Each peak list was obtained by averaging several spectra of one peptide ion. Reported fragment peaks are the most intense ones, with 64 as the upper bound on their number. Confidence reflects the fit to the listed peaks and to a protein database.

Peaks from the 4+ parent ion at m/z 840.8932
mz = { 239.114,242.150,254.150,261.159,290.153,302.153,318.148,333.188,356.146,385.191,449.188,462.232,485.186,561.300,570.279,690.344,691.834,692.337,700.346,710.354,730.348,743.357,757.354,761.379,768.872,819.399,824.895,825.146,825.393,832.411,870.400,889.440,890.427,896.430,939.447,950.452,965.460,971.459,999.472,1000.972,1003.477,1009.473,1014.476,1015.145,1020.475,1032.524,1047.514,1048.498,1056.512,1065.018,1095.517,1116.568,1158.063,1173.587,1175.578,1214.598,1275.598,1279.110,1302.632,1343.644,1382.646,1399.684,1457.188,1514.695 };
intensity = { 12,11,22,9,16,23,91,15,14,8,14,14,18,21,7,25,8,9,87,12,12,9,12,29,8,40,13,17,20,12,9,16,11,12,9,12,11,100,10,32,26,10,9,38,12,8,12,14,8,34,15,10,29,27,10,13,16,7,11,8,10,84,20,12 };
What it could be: {"M(ox)AVMPEEELWKTFDTHPEGLNQAEVESAR": "65%", "MAVM(ox)PEEELWKTFDTHPEGLNQAEVESAR": "30%"}
From protein: Magnesium-transporting ATPase, P-type 1 (mgtA, P0ABB8)
Location: 45-73
Taxon: Escherichia coli
Ions assigned, taking the likeliest candidate: internal TH (239.114), b3-CH4SO (254.150), a3 (290.153), internal AVM (302.153), b3 (318.148), y3 (333.188), internal PEE (356.146), b4-CH4SO (385.191), b4 (449.188), y4 (462.232), internal PEEE (485.186), y5 (561.300), y6 (690.344), y13-NH3++ (691.834), y13-NH3++ isotope (692.337), y13++ (700.346), y19+++ (710.354), y7 (761.379), y14++ (768.872), y15++ (819.399), parent-CH4SO++++ (824.895), parent-CH4SO++++ isotope (825.146), parent-CH4SO++++ 2nd isotope (825.393), y8 (889.440), y17++ (950.452), y25+++ (971.459), y18++ (1000.972), y9 (1003.477), y26+++ (1015.145), y19-NH3++ (1056.512), y19++ (1065.018), y10 (1116.568), y20++ (1158.063), y11 (1173.587), y21++ (1214.598), y22++ (1279.110), y12 (1302.632), y23++ (1343.644), y13-NH3 (1382.646), y13 (1399.684), b26++ (1514.695)

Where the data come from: Species: Escherichia coli. Fragmented by HCD.